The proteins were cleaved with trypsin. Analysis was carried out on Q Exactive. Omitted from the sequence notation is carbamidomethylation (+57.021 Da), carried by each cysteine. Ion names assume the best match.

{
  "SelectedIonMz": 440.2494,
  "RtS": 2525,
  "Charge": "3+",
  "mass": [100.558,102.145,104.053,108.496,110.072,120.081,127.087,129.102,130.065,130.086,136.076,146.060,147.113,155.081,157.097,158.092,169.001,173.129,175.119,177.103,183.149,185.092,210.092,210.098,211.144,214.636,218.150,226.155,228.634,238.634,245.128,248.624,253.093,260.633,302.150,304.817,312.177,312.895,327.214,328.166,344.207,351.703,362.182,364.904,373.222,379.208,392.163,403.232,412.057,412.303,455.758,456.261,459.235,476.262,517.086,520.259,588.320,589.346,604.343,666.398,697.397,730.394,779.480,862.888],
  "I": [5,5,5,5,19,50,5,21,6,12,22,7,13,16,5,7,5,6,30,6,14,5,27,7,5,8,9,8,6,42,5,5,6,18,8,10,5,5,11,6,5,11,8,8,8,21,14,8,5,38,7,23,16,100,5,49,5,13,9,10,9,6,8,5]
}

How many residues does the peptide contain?
Length: 11 residues.

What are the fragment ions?
175.119 [y1]; 379.208 [y3]; 476.262 [y4]; 238.634 [y4²⁺]; 589.346 [y5]; 226.155 [b2]; 373.222 [b3]; 520.259 [b4]; 260.633 [b4²⁺]; 730.394 [b6]; 158.092 [y1-NH3]; 362.182 [y3-NH3]; 459.235 [y4-NH3]; 456.261 [b4-CH4SO]; 666.398 [b6-CH4SO]; 779.480 [b7-CH4SO]; 127.087 [internal PG-CO]; 155.081 [internal PG]; 183.149 [internal PL-CO]; 211.144 [internal PL]; 245.128 [internal PF]; 302.150 [internal PGF]; 392.163 [internal PFM(ox)]; 104.053 [immonium M]; 120.081 [immonium F]

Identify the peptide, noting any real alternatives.
KPFM(ox)PLLPGFR
Probability correct: 99%
Could also be: nothing close